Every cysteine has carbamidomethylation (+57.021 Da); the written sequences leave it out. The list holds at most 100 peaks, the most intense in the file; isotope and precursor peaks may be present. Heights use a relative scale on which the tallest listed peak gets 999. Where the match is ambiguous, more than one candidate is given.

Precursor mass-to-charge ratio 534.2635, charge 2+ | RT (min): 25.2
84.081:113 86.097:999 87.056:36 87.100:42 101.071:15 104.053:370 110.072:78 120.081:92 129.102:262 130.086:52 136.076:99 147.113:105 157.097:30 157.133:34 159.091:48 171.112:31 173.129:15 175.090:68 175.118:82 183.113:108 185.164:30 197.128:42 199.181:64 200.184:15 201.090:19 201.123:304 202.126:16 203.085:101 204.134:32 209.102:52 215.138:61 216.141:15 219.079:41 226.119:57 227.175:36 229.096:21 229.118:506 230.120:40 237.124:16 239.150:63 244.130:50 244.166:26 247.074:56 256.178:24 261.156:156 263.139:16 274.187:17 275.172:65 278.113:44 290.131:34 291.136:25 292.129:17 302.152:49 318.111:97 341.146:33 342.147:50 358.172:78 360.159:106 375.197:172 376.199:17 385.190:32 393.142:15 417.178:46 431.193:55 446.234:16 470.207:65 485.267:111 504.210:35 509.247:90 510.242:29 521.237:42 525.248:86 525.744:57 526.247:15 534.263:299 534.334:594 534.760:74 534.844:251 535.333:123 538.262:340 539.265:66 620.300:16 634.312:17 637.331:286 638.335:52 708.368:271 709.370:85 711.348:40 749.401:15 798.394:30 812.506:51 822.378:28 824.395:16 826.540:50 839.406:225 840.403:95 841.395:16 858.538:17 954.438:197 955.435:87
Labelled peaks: 147.113 -> y1 | 261.156 -> y2 | 375.197 -> y3 | 538.262 -> y4 | 637.331 -> y5 | 708.368 -> y6 | 839.406 -> y7 | 954.438 -> y8 | 229.118 -> b2 | 360.159 -> b3 | 431.193 -> b4 | 129.102 -> y1-H2O | 130.086 -> y1-NH3 | 244.130 -> y2-NH3 | 358.172 -> y3-NH3 | 521.237 -> y4-NH3 | 620.300 -> y5-NH3 | 822.378 -> y7-NH3 | 342.147 -> b3-H2O | 201.123 -> a2 | 534.263 -> precursor 2+ | 171.112 -> int. AV | 175.090 -> int. MA-CO | 203.085 -> int. MA | 219.079 -> int. DM-CO | 247.074 -> int. DM | 263.139 -> int. VY | 278.113 -> int. YN | 302.152 -> int. MAV | 318.111 -> int. DMA | 417.178 -> int. DMAV | 84.081 -> imm(K-NH3) | 86.097 -> imm(L/I) | 87.056 -> imm(N) | 104.053 -> imm(M) | 136.076 -> imm(Y) | 87.100 -> imm(L/I) iso1 | 202.126 -> a2 iso1 | 230.120 -> b2 iso1 | 376.199 -> y3 iso1 | 534.760 -> precursor 2+ iso1 | 539.265 -> y4 iso1 | 638.335 -> y5 iso1 | 709.370 -> y6 iso1 | 840.403 -> y7 iso1 | 955.435 -> y8 iso1
Top hit: IDMAVYNNK (firm, 99%)
Modifications: none
Molecular formula: C46H74N12O15S
Calculated monoisotopic mass: 1066.5117 Da
Error: +0.7 ppm
Explained intensity: 68%
Bonds covered: 8 of 8
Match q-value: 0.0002
Organism: Psylliodes chrysocephalus
Residues whose order the peaks leave open: none

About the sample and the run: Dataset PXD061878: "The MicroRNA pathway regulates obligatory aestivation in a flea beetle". Origin (species): Psylliodes chrysocephalus. The sample: material: whole body, adult females (pool of 4). The protease here was trypsin. Instrument: Q Exactive (fragmentation by HCD).